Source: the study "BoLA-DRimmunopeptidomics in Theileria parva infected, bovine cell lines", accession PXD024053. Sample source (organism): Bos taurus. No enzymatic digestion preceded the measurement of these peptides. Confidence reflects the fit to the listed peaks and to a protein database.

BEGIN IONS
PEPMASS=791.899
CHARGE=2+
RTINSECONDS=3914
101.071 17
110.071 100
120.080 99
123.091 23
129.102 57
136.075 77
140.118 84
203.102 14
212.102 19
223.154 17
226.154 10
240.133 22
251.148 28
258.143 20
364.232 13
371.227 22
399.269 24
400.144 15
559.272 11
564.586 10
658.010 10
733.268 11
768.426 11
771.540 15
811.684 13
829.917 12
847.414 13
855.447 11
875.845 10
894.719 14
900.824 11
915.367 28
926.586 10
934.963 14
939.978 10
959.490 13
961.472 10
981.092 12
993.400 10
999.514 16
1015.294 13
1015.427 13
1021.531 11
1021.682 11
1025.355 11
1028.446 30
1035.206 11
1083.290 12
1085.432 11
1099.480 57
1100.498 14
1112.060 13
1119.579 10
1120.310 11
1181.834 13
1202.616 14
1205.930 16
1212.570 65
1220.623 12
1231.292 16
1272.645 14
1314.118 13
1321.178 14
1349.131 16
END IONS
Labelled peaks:
400.14: y3
915.37: y8
1028.45: y9
1099.48: y10
1212.57: y11
258.14: b3
371.23: b4
240.13: b3-H2O
110.07: Imm-H
Matches: {"ASVIIALTDGELHED": "90%"}
Elemental formula: C68H111N17O26
Calculated mass: 1581.7886 Da
Residues the ladder does not order: A1-V3, T8-L12, H13-D15